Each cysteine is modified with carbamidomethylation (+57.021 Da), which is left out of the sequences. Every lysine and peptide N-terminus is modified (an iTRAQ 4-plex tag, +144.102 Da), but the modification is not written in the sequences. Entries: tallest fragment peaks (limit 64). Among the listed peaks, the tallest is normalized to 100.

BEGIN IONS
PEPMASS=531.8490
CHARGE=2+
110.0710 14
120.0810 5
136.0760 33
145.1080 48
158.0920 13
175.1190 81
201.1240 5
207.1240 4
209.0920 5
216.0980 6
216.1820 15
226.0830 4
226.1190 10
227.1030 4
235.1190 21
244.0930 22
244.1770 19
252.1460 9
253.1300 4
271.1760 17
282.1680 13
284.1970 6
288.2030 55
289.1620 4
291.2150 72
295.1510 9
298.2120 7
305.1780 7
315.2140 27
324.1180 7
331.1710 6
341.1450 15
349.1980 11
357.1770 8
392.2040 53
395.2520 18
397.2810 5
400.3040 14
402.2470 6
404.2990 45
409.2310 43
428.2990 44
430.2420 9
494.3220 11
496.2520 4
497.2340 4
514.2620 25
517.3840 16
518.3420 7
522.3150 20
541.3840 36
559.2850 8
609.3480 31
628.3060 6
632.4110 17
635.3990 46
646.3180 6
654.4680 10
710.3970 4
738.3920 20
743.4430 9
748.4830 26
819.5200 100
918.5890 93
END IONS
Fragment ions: 175.12 y1, 409.23 y3, 522.32 y4, 635.40 y5, 748.48 y6, 819.52 y7, 244.18 b1, 315.21 b2, 428.30 b3, 541.38 b4, 654.47 b5, 158.09 y1-NH3, 295.15 y2-NH3, 392.20 y3-NH3, 216.18 a1, 400.30 a3, 207.12 internal-PH-CO, 235.12 internal-PH, 298.21 internal-AIL, 110.07 imm H, 145.11 cleaved tag
Leading candidate: VAILIPHR (very high)
Mods: only the fixed ones
Elemental formula: C47[13C]3H87N14[15N]O10
Calculated mass: 1061.6831 Da
Precursor mass error: +0.3 ppm
Bond coverage: 6 of 7
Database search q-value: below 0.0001
From protein: Beta-1,4-galactosyltransferase 4 (B4galt4, Q9JJ04)
Protein positions: 124-131
Organism: Mus musculus
Precursor neutral mass: 1061.683 Da
Order not shown by the fragments: P6-H7

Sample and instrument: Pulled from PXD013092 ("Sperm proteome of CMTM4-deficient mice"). The sample analysed here came from Mus musculus. Experimental condition: material: sperm; itraq mix: Cmtm4 knockout and wild type. enzyme=trypsin. The experiment used Q Exactive as its mass spectrometer.